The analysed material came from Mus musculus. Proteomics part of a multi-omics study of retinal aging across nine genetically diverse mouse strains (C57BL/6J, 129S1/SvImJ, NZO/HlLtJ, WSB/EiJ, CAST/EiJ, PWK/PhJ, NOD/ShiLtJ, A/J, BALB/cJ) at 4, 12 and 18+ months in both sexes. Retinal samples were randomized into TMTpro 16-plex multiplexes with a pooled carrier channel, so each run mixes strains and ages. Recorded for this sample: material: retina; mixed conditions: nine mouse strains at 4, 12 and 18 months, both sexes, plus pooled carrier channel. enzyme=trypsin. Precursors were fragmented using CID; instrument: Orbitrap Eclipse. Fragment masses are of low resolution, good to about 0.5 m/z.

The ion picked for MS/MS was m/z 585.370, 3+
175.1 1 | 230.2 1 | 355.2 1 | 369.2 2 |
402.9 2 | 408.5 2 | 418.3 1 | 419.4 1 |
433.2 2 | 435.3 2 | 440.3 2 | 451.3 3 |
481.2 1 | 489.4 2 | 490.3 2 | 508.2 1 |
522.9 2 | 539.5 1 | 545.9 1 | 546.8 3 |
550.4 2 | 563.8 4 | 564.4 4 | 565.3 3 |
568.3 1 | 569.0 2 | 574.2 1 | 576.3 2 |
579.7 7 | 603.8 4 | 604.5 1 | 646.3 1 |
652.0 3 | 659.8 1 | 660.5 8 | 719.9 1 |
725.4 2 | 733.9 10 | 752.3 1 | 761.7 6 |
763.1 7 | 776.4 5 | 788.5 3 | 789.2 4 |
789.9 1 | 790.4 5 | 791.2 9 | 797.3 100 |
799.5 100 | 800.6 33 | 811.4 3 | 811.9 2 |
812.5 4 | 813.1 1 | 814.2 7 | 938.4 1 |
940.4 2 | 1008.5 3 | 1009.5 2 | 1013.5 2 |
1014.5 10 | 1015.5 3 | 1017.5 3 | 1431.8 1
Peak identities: 776.4 (y6); 1017.5 (y8 +QI); 369.2 (b1 2+ +[TMTpro]-K[TMTpro]); 546.8 (b4 2+ +QIN); 603.8 (b5 2+ +N); 660.5 (b6 2+ +I); 733.9 (b7 2+ +F); 790.4 (b8 2+ +L)
Candidate: [TMTpro]-K[TMTpro]QINNIFLR
Estimated probability: 90%
Chemical formula: C68[13C]14H138N18[15N]4O19; Bond coverage: 7 of 8; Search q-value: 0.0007; Residues whose order the peaks leave open: Q2-I3